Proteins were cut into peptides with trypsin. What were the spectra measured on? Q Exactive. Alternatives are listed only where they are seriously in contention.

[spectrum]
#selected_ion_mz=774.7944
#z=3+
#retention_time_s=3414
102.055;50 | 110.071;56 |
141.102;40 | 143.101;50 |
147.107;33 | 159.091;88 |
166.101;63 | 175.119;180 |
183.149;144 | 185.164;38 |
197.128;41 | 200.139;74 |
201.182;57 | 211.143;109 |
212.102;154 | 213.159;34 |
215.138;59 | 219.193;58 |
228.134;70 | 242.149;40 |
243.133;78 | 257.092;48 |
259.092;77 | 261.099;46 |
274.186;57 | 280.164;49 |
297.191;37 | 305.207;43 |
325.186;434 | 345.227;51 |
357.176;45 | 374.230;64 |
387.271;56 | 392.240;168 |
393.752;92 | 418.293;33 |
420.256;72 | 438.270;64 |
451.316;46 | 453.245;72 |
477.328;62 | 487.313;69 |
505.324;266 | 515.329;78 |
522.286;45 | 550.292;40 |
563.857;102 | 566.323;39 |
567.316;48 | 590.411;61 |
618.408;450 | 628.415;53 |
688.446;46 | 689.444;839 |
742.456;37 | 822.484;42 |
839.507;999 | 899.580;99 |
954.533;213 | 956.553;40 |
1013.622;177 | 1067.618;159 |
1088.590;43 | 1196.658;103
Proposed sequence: (+304.21)-SLLAPLNLEIDPNIQIVR (very strong, 99%)
Chemical formula: C98[13C]7H180N27[15N]O30; Calculated mass: 2321.3625 Da; Intensity explained: 80%; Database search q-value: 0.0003; Protein match: Keratin-like protein (C1KH73); Measured neutral mass: 2321.361 Da; Order taken from the database: P5-L6
Peak assignments: 102.055 is Imm-E; 175.119 is y1; 183.149 is int PL-CO; 185.164 is int IV-CO; 200.139 is int LN-CO; 211.143 is int PL; 212.102 is int PN; 213.159 is int IV; 215.138 is int LE-CO; 228.134 is int LN; 242.149 is int IQ; 243.133 is int LE; 274.186 is y2; 325.186 is int PLN; 357.176 is int NLE; 387.271 is y3; 392.240 is b1; 420.256 is y7^2; 438.270 is int PLNL; 453.245 is int PNIQ; 477.328 is a2; 487.313 is b2-H2O; 505.324 is b2; 515.329 is y4; 566.323 is int PNIQI; 590.411 is a3; 618.408 is b3; 628.415 is y5; 689.444 is b4; 742.456 is y6; 822.484 is y7-NH3; 839.507 is y7; 899.580 is b6; 954.533 is y8; 1013.622 is b7; 1067.618 is y9; 1196.658 is y10